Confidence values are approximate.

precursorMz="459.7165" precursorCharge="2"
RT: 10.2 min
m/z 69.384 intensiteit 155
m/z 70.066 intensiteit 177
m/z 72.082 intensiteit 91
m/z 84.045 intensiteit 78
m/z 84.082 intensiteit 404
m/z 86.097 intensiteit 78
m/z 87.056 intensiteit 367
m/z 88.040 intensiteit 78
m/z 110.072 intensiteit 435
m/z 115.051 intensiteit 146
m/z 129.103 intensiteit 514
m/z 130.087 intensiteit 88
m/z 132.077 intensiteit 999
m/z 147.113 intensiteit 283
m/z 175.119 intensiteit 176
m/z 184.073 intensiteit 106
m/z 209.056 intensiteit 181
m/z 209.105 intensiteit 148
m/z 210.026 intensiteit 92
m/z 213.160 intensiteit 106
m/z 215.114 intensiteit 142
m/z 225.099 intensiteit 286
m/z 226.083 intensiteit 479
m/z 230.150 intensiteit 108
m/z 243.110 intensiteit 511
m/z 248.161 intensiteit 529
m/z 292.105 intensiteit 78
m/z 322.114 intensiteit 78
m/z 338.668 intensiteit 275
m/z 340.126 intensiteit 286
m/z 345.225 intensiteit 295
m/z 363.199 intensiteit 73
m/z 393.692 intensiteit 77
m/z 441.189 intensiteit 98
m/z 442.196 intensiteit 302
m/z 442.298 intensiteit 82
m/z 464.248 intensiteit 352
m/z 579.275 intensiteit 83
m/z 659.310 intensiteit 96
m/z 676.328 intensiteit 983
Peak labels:
70.07: immonium P
84.05: immonium Q-NH3
87.06: a1
88.04: immonium D
175.12: y1
215.11: a2
225.10: b2-H2O
226.08: b2-NH3
243.11: b2
338.67: y6 2+
363.20: y3
393.69: y7-H2O 2+
442.20: internal QPDT
464.25: y4
579.28: y5
676.33: y6
Sequence: NQPDTSTR [0.99]
Elemental formula: C35H59N13O16 | Share of listed intensity explained: 45% | Bond coverage: 5 of 7 | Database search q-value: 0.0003 | Protein: FAD-linked sulfhydryl oxidase ALR (Gfer, P56213) | Residues: 149-156 | Taxon: Mus musculus | Observed mass: 917.418 Da

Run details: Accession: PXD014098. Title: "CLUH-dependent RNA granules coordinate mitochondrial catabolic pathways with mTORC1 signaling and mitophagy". Source organism: Mus musculus. Sample details: material: primary hepatocytes; genotype: liver-specific Cluh knockout. The sample was digested using trypsin. These are HCD spectra acquired on Q Exactive.